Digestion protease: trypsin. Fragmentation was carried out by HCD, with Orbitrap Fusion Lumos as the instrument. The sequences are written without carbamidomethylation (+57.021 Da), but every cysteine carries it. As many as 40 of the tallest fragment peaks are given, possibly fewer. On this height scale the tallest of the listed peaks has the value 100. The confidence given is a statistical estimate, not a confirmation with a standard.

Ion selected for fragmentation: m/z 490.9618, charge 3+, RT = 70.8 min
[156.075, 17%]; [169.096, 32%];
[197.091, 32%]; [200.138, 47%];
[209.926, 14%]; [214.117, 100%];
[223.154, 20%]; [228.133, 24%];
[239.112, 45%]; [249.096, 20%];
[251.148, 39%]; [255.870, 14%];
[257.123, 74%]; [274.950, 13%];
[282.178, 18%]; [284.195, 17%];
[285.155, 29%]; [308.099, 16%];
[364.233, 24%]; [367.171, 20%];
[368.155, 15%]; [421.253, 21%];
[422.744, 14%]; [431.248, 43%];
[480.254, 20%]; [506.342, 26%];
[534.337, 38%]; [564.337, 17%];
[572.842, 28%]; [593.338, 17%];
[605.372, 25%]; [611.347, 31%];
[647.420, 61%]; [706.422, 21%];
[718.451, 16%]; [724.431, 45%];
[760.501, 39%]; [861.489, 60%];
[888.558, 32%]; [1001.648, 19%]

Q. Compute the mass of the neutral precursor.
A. Computed: 1469.864 Da. Method: (m/z − 1.00728) × 3.

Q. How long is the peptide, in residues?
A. Length: 13 residues.

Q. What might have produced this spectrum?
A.
1) VNIGLLHLLLQHT (prob. 99%)

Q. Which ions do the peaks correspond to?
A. 197.091 -> b2-17 | 200.138 -> internal NI-28 | 214.117 -> b2 | 223.154 -> internal LH-28 | 228.133 -> internal NI | 239.112 -> y2-18 | 251.148 -> internal LH | 257.123 -> y2 | 284.195 -> internal IGL | 285.155 -> internal NIG | 364.233 -> internal LLH | 367.171 -> y3-18 | 368.155 -> y3-17 | 421.253 -> internal GLLH | 431.248 -> y7^2+ | 480.254 -> y4-18 | 572.842 -> y10^2+ | 593.338 -> y5-18 | 611.347 -> y5 | 706.422 -> y6-18 | 724.431 -> y6 | 861.489 -> y7